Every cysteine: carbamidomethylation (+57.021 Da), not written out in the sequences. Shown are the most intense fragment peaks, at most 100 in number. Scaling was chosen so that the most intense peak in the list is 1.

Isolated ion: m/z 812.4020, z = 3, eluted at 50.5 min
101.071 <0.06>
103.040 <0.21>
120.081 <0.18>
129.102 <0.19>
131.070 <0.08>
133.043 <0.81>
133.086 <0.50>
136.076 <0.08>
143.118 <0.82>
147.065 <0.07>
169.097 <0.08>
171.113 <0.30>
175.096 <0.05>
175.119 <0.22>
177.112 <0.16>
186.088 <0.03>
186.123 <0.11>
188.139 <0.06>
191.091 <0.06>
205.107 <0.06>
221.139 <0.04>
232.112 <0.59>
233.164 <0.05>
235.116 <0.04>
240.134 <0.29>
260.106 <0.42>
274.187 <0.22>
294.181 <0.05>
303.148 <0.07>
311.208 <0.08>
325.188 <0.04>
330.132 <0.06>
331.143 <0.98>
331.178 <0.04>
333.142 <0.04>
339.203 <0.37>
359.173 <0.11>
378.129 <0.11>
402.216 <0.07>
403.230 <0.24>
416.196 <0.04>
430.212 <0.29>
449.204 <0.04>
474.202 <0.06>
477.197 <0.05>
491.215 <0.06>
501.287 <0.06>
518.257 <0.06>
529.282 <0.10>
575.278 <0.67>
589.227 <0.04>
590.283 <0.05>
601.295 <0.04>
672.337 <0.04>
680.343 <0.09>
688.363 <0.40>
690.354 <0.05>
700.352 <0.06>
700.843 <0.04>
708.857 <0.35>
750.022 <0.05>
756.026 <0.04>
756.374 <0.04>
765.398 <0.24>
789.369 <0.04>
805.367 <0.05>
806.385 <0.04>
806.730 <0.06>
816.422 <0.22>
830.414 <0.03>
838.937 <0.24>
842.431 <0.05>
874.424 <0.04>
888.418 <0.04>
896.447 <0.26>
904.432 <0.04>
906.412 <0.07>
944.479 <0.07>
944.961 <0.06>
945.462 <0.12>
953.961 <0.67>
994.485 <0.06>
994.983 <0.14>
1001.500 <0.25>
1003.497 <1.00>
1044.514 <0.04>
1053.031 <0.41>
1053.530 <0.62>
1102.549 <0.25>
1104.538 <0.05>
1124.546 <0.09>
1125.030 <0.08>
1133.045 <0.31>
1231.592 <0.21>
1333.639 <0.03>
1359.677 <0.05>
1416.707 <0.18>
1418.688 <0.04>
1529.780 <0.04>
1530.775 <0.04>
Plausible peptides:
1. GICVVDDFLGKETGQQIGDEVR	99%
Mods: only the fixed ones; Error: +1.8 ppm; Bonds covered: 20 of 21; Protein's organism: Homo sapiens; Stretches of unproven order: G1-I2
Fragment matches:
175.119,y1
274.187,y2
403.230,y3
518.257,y4
575.278,y5
688.363,y6
816.422,y7
944.479,y8
1001.500,y9
1102.549,y10
1231.592,y11
1359.677,y12
680.343,y12 2+
1416.707,y13
708.857,y13 2+
1529.780,y14
765.398,y14 2+
838.937,y15 2+
896.447,y16 2+
953.961,y17 2+
1003.497,y18 2+
1053.031,y19 2+
1133.045,y20 2+
171.113,b2
331.143,b3
430.212,b4
529.282,b5
1333.639,b12
874.424,b16 2+
830.414,y15-NH3 2+
944.961,y17-H2O 2+
994.485,y18-H2O 2+
994.983,y18-NH3 2+
1044.514,y19-NH3 2+
143.118,a2
303.148,a3
402.216,a4
501.287,a5
806.730,p-NH3 3+
186.088,internal-GQ
186.123,internal-GK
232.112,internal-CV-CO
260.106,internal-CV
330.132,internal-VDD
359.173,internal-CVV
378.129,internal-DDF
474.202,internal-CVVD
477.197,internal-VDDF
491.215,internal-DDFL
101.071,immonium Q
120.081,immonium F
133.043,immonium C(cam)
945.462,y17-H2O 2+ M+1
1053.530,y19 2+ M+1
1530.775,y14 M+1

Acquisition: Organism of origin: Homo sapiens. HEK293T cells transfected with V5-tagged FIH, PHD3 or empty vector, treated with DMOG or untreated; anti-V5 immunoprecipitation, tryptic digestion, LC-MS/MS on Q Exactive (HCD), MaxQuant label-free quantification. Sample details: strain: HEK293T; medium: DMEM with 10% fetal calf serum and 2 mM glutamine; method: Q Exactive, HCD, label-free. Fragment ions were generated by HCD.